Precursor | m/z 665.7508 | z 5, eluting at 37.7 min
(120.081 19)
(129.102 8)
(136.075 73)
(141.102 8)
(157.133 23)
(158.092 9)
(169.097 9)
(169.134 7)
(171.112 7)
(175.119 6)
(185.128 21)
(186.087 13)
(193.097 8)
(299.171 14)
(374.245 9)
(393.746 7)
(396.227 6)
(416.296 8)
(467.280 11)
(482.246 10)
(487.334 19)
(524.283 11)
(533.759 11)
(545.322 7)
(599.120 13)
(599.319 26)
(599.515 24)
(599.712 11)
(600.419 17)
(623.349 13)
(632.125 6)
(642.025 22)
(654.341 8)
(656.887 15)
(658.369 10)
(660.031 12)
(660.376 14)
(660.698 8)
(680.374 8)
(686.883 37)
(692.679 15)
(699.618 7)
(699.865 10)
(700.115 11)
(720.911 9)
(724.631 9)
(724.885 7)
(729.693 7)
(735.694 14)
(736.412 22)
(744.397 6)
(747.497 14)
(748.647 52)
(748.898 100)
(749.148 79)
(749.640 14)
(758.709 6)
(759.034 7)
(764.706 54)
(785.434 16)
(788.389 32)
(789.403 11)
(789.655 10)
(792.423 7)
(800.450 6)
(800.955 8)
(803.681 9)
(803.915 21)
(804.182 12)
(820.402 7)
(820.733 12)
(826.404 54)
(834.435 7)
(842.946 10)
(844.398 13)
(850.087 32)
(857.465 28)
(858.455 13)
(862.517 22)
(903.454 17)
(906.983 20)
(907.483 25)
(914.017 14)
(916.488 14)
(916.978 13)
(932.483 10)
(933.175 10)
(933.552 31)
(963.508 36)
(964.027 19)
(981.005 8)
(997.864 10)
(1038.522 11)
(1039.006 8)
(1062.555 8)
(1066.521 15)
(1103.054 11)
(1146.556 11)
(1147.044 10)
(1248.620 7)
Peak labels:
136.075	imm. Y
599.319	y(26) 5+ 13C
599.515	y(26) 5+ 13C2
120.081	imm. F
903.454	y(7)
1066.521	y(8)
599.120	y(26) 5+
533.759	y(8) 2+
599.712	y(26) 5+ 13C3
997.864	y(26) 3+
932.483	b(25) 3+
158.092	y(1)-NH3
416.296	y(3)
981.005	y(17)-H2O 2+
171.112	b(2)
175.119	y(1)
Peptide call: IGYPVMVRPSFVLGGRGMEVIYDEENLKR, fairly high
Calculated monoisotopic mass: 3323.7159 Da | Precursor mass error: +0.5 ppm | Explained intensity: 16% | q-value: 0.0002 | Precursor neutral mass: 3323.718 Da
Looks chimeric with: APLNQVGPEGVADFLAIRK, charge 3, m/z 665.71; its peaks: b(2) 169.097, b(4) 396.227, y(4) 487.334, b(5) 524.283, y(5) 600.419, b(6) 623.349, b(7) 680.374, y(7) 862.517, y(8) 933.552, b(11) 1062.555, b(13) 1248.620

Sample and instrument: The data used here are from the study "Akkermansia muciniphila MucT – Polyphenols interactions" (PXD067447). The sample was taken from Akkermansia muciniphila ATCC BAA-835. Conditions of this sample: strain: MucT (ATCC BAA-835); material: cells; medium: basal medium; treatment: vehicle control; time: 21 h. Proteins were cut into peptides with trypsin. MS instrument: Orbitrap Exploris 480 | fragmentation: HCD.